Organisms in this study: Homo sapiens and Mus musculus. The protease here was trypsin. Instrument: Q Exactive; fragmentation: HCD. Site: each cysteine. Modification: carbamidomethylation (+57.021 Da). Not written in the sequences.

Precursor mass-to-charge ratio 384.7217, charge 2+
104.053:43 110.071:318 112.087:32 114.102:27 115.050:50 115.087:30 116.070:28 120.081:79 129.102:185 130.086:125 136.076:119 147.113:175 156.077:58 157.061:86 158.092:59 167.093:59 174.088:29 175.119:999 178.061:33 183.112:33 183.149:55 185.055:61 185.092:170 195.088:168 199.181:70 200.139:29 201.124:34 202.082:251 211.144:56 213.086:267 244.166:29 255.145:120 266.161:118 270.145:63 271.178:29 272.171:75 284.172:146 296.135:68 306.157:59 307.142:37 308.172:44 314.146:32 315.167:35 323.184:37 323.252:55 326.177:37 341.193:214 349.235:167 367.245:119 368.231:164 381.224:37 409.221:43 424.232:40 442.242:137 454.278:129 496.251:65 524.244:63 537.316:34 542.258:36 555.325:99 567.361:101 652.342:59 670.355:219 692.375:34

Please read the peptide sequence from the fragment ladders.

Precursor at m/z 384.7217 and 2+, hence neutral mass 767.429 Da.

Take water plus a proton (19.018) as the start and read the y series from the C-terminus:
y1 147.113: +128.095 = K
y2 284.172: +137.059 = H
y3 341.193: +57.021 = G
y4 454.278: +113.085 = L/I
y5 567.361: +113.083 = L/I
Mass difference, last y ion to MH+: 201.08 = a gap, perhaps N + S

Series: b; read from: N-terminus; start: a proton (1.007):
b2 202.082: +201.075 = a gap, perhaps N + S
b3 315.167: +113.085 = L/I

Together the steps give <201.075>LLGHK, with each open stretch written as its mass. Read L as L or I.

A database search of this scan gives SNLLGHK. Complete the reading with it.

201.075 Da is SN, whose residues add up to 201.075.
Its calculated mass is 767.429 Da, and the precursor gives 767.429.

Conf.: 0.85
Lower-ranked matches: GGVTLGHK	0.10
Assigned peaks, taking the likeliest candidate:
ion	m/z
y1	147.113
y2	284.172
y3	341.193
y4	454.278
y5	567.361
b2	202.082
b3	315.167
y1-H2O	129.102
y1-NH3	130.086
y2-H2O	266.161
y3-H2O	323.184
b2-NH3	185.055
a2	174.088
LGH internal	308.172
immonium H	110.071